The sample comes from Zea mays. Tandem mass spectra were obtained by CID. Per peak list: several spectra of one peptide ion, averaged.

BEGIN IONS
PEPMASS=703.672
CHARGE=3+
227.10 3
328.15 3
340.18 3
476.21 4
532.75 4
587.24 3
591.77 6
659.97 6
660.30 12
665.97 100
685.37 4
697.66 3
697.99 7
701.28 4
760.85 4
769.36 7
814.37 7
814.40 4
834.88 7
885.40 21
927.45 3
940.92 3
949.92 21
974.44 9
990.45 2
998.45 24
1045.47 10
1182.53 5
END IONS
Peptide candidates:
* IPETMQNIHAC[+57.0215]ENWLPR - 0.99
Molecular formula: C91H141N27O27S2
Bonds covered: 11 of 16
Residues the ladder does not order: Q6-N7, N13-R17
Annotation: 227.10 -> internal-PE, 328.15 -> internal-PET, 340.18 -> b3, 532.75 -> b9 2+, 587.24 -> internal-PETMQ, 591.77 -> y9 2+, 665.97 -> y16 3+, 685.37 -> y5, 697.66 -> p-H2O 3+, 697.99 -> p-NH3 3+, 701.28 -> internal-PETMQN, 769.36 -> y12 2+, 814.37 -> b7, 814.40 -> y6, 834.88 -> y13 2+, 885.40 -> y14 2+, 927.45 -> b8, 940.92 -> y15-H2O 2+, 949.92 -> y15 2+, 974.44 -> y7, 998.45 -> y16 2+, 1045.47 -> y8, 1182.53 -> y9